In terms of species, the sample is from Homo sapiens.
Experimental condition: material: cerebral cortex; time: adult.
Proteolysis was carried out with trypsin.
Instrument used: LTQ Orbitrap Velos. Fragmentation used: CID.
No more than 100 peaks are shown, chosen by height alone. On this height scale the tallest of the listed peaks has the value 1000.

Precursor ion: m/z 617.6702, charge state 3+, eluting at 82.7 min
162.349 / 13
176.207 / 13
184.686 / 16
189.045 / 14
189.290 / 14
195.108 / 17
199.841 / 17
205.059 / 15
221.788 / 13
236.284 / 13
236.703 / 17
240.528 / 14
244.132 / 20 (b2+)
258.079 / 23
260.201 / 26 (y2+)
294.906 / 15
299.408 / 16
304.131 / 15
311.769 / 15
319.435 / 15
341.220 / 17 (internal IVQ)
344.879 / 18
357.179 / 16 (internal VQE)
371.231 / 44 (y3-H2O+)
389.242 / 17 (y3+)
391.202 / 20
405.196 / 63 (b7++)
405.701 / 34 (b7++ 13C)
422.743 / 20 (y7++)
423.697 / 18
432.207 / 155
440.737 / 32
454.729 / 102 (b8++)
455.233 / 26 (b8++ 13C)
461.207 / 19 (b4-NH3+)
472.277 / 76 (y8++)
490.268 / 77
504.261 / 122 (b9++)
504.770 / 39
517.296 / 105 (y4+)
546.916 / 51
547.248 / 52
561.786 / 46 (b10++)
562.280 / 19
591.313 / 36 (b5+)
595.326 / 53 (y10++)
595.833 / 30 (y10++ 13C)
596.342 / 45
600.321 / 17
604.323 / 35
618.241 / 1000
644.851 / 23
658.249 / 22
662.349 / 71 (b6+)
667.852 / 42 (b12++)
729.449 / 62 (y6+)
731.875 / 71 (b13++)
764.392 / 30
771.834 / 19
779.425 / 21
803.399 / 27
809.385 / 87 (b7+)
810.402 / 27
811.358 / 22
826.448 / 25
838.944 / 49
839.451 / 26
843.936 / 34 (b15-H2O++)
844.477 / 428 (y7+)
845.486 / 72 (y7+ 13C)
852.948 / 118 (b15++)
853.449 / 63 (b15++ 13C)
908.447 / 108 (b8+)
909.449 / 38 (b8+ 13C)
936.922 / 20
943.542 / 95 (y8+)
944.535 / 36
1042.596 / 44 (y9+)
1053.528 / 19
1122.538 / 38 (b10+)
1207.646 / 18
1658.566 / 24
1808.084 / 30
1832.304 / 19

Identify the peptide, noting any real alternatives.
DKSFLAM[+15.9949]VVDIVQELK, probability 99%

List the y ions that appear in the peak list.
y2, y3, y4, y6, y7, y8, y9 and y10.

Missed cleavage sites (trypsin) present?
1, C-terminal to K2.

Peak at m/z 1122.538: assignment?
The ion b10+ gives the peak at m/z 1122.538; it corresponds to the first 10 residues (DKSFLAMVVD), charge 1+.

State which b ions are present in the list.
b2, b5, b6, b7, b8, b9, b10, b12, b13 and b15.